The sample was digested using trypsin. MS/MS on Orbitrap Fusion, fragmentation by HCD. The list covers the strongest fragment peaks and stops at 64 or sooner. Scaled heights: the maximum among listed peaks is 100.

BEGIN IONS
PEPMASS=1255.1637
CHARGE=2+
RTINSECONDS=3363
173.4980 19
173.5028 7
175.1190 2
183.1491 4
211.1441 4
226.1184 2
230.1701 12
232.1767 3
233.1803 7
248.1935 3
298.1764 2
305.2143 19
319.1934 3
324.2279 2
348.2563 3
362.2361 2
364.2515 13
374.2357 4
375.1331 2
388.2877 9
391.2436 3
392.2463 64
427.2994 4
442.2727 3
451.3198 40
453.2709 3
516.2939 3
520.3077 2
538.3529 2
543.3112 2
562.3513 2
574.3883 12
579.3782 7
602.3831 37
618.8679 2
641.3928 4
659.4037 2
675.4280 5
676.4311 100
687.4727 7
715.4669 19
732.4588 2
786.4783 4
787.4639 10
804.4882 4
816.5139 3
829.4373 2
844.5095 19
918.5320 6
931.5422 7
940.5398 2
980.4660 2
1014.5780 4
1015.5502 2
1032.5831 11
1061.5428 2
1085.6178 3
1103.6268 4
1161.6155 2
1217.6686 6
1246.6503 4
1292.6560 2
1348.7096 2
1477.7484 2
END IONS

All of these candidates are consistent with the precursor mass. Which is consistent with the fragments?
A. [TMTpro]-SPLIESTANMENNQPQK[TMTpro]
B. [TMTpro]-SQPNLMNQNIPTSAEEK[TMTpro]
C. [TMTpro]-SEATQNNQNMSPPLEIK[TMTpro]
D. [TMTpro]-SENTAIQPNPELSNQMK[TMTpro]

A

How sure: confident
Fragment ions:
internal-PL-28: 183.15
internal-PL: 211.14
internal-QP: 226.12
intact tag: 305.21
internal-PLI: 324.23
a1: 364.25
internal-NME: 375.13
b1: 392.25
y1: 451.32
internal-PLIE: 453.27
y2-17: 562.35
a3: 574.39
y2: 579.38
b3: 602.38
y3-17: 659.40
y3: 676.43
a4: 687.47
b4: 715.47
y4-18: 786.48
y4-17: 787.46
y4: 804.49
a5: 816.51
b5: 844.51
y5: 918.53
b6: 931.54
b7-18: 1014.58
y6-17: 1015.55
b7: 1032.58
b8-18: 1085.62
b8: 1103.63
y7: 1161.62
b9: 1217.67
prec-17^2: 1246.65
y8: 1292.66
b10: 1348.71
b11: 1477.75